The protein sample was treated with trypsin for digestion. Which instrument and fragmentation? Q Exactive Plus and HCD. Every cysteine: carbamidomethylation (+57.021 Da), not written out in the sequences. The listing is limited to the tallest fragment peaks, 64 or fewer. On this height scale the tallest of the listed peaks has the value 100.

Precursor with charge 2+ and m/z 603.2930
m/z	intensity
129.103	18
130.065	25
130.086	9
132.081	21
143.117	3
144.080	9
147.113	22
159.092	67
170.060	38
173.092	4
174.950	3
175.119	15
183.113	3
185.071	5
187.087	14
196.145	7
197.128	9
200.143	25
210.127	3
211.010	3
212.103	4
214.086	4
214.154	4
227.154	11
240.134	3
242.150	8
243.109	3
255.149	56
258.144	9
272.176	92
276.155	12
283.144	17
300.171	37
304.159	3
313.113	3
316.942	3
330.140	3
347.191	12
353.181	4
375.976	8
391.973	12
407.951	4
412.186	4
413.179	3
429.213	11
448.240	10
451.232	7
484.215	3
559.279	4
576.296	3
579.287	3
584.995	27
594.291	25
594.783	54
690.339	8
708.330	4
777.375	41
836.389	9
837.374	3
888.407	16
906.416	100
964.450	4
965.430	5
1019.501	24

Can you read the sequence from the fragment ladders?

Given a precursor m/z of 603.2930 and a charge of 2+, the neutral mass equals 1204.571 Da.

The y series is read from the C-terminus and starts from water plus a proton (19.018):
y1 147.113: +128.095 = K
y2 276.155: +129.042 = E
y3 347.191: +71.036 = A
y4 448.240: +101.049 = T
y5 576.296: +128.056 = Q
y6 690.339: +114.043 = N
y7 777.375: +87.036 = S
y8 906.416: +129.041 = E
y9 1019.501: +113.085 = L/I
Remaining mass between the last y ion and MH+: 186.08 = W

b-ion series, N-terminus onward, starting at 1.007 (a proton):
b2 300.171: +299.164 = maybe L/I + W; order not shown
b3 429.213: +129.042 = E

The spectrum is assigned to WLESNQTAEK, calculated mass 1204.572 Da. Caveat: nothing in these steps tells L from I.

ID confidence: 99%
What each peak is:
906.416 y8
272.176 a2
159.092 immonium W
594.783 parent-NH3++
777.375 y7
300.171 b2
594.291 parent-H2O++
1019.501 y9
147.113 y1
129.103 y1-H2O
888.407 y8-H2O
347.191 y3
276.155 y2
429.213 b3
448.240 y4
130.086 y1-NH3
258.144 y2-H2O
690.339 y6
173.092 internal-TA
576.296 y5
243.109 internal-NQ
330.140 internal-SNQ